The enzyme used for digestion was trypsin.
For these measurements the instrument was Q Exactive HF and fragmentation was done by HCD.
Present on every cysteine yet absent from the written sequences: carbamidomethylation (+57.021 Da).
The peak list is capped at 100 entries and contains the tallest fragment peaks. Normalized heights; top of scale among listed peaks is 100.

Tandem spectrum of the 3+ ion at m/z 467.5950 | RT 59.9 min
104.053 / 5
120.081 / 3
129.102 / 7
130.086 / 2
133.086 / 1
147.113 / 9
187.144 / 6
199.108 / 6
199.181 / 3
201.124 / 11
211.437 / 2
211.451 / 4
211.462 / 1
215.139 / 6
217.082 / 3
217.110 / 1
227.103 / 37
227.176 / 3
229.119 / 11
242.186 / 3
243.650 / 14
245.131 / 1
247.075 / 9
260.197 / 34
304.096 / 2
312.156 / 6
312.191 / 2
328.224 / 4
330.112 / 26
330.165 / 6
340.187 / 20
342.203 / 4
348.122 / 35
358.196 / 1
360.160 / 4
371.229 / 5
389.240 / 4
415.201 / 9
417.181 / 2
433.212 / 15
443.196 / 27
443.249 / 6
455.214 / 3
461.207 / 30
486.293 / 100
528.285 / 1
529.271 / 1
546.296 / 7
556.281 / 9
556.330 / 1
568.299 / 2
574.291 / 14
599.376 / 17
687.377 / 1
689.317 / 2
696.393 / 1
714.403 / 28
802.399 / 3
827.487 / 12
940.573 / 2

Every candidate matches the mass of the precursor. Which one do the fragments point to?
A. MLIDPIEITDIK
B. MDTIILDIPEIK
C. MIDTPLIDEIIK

Candidate B, MDTIILDIPEIK. Matched b and y ion counts: 3 for A, 15 for B and 7 for C.

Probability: 99%
Labelled peaks: {"147.113": "y1", "260.197": "y2", "389.240": "y3", "486.293": "y4", "243.650": "y4 2+", "599.376": "y5", "714.403": "y6", "827.487": "y7", "940.573": "y8", "247.075": "b2", "348.122": "b3", "461.207": "b4", "574.291": "b5", "687.377": "b6", "802.399": "b7", "129.102": "y1-H2O", "130.086": "y1-NH3", "242.186": "y2-H2O", "371.229": "y3-H2O", "696.393": "y6-H2O", "330.112": "b3-H2O", "443.196": "b4-H2O", "556.281": "b5-H2O", "433.212": "a4", "546.296": "a5", "187.144": "int TI-CO", "199.108": "int PE-CO", "199.181": "int II-CO", "201.124": "int LD-CO", "215.139": "int TI", "217.082": "int DT", "227.103": "int PE", "227.176": "int II", "229.119": "int LD", "312.156": "int DTI-H2O", "328.224": "int TII", "330.165": "int DTI", "340.187": "int IPE", "342.203": "int ILD", "443.249": "int DTII", "455.214": "int DIPE", "104.053": "immonium M"}